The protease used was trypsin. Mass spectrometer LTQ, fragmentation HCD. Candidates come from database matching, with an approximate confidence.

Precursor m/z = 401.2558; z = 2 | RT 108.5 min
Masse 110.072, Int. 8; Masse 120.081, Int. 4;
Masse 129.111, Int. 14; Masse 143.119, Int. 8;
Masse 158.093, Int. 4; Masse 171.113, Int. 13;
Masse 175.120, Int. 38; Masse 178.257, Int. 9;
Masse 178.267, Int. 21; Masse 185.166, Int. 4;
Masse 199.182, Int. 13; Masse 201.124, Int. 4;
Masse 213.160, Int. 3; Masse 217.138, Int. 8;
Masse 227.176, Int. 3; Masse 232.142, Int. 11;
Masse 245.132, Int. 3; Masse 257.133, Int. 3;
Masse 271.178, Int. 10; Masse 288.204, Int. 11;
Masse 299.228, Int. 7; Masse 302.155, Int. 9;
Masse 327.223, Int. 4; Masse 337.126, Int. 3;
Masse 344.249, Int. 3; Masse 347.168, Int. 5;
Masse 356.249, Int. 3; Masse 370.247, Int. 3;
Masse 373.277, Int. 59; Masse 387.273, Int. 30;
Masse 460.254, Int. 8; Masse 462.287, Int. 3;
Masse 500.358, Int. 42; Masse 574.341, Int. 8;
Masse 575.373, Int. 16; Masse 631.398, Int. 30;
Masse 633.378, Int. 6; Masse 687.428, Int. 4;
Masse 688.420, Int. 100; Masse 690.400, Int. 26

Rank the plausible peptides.
LGMLVLR, probability 0.99

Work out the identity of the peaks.
a2 (143.119); y1-NH3 (158.093); b2 (171.113); y1 (175.120); internal-LV-CO (185.166); internal-LV (213.160); internal-ML-CO (217.138); internal-ML (245.132); y2-NH3 (271.178); y2 (288.204); b3 (302.155); y3-NH3 (370.247); y3 (387.273); y4 (500.358); y5 (631.398); y6 (688.420)

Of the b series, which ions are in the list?
b2 and b3.

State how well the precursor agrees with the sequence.
m/z (calc) = 401.2544; error = +3.5 ppm.

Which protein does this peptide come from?
Probable ABC transporter, ATP-binding protein (RHE_CH01179, Q2KB02), residues 425 to 431.

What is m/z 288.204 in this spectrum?
m/z 288.204 is y2: the last 2 residues (LR), charge 1+.